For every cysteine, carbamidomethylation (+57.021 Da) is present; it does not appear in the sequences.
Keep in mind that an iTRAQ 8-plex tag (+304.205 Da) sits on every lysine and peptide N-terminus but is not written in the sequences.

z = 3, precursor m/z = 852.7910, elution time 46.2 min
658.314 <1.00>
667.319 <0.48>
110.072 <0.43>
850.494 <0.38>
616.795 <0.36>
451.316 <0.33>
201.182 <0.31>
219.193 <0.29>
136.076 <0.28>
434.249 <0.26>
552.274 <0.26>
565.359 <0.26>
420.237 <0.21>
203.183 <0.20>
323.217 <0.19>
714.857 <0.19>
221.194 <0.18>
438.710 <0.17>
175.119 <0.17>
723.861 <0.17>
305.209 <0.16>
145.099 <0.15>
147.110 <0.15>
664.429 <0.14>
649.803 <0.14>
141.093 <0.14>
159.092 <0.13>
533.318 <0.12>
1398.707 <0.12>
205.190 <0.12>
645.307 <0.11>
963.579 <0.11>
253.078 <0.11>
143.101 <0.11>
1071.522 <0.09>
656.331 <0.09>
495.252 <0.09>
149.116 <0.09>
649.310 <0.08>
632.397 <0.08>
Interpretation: DFHGDLNETLFIGEVNK, 0.99
Calculated monoisotopic mass: 2555.3481 Da
Share of listed intensity explained: 54%
Cleavages seen: 12 of 16
Fragment matches:
658.314 <1.00> (b9-H2O^2)
667.319 <0.48> (b9^2)
110.072 <0.43> (Imm-H)
850.494 <0.38> (y5)
616.795 <0.36> (b8^2)
451.316 <0.33> (y1)
201.182 <0.31> (unknown)
219.193 <0.29> (unknown)
136.076 <0.28> (unknown)
434.249 <0.26> (unknown)
552.274 <0.26> (b7^2)
565.359 <0.26> (y2)
420.237 <0.21> (b1)
203.183 <0.20> (unknown)
323.217 <0.19> (unknown)
714.857 <0.19> (b10-H2O^2)
221.194 <0.18> (unknown)
438.710 <0.17> (b5^2)
175.119 <0.17> (unknown)
723.861 <0.17> (b10^2)
305.209 <0.16> (unknown)
145.099 <0.15> (unknown)
147.110 <0.15> (unknown)
664.429 <0.14> (y3)
649.803 <0.14> (unknown)
141.093 <0.14> (unknown)
159.092 <0.13> (unknown)
533.318 <0.12> (unknown)
1398.707 <0.12> (unknown)
205.190 <0.12> (unknown)
645.307 <0.11> (unknown)
963.579 <0.11> (y6)
253.078 <0.11> (unknown)
143.101 <0.11> (unknown)
1071.522 <0.09> (unknown)
656.331 <0.09> (unknown)
495.252 <0.09> (b6^2)
149.116 <0.09> (unknown)
649.310 <0.08> (unknown)
632.397 <0.08> (unknown)

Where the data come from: Sample species: Penaeus vannamei. Sample details: material: hepatopancreas; treatment: white spot syndrome virus infection; time: 12 h post infection. The proteins had been digested by trypsin. Measurements were performed with Q Exactive HF as the instrument.